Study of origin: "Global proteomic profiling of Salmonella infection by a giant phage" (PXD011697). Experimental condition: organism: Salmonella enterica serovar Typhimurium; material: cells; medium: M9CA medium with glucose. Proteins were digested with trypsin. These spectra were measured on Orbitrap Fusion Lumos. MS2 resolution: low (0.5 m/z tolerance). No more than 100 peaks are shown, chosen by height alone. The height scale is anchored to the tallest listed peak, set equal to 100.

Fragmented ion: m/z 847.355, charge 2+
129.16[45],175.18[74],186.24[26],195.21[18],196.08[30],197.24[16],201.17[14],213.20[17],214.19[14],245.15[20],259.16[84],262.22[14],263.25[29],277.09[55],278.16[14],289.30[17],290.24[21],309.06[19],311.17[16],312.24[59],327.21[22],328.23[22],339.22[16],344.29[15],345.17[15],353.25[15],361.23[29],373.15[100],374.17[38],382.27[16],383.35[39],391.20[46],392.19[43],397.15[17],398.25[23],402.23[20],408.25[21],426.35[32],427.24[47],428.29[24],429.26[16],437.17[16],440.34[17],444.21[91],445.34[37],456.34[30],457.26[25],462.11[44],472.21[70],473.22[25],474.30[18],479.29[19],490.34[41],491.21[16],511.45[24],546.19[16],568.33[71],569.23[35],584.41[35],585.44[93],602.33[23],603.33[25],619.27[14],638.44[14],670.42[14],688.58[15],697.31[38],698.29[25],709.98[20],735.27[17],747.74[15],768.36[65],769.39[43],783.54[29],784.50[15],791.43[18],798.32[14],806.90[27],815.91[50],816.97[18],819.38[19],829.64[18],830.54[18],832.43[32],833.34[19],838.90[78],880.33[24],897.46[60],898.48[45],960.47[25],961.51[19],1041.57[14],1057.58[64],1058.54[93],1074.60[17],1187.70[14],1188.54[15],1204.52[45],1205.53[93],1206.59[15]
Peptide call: EM[+15.9949]NVFC[+57.0215]EAEGQAHR (confidence 0.99)
PTMs: oxidation on M2 and carbamidomethylation on C6 | Explained intensity: 32% | Cleavages seen: 12 of 13 | Neutral mass: 1692.695 Da | Residues the ladder does not order: E1-M2
Labelled peaks:
373.15 b3-H2O
259.16 b2-H2O
175.18 y1
568.33 y5
472.21 b4-H2O
768.36 y7
1057.58 y9
897.46 y8
312.24 y2
277.09 b2
391.20 b3
1204.52 y10
490.34 b4
383.35 y3
697.31 y6
569.23 y5 iso1
511.45 y4
491.21 b4 iso1
619.27 b5-H2O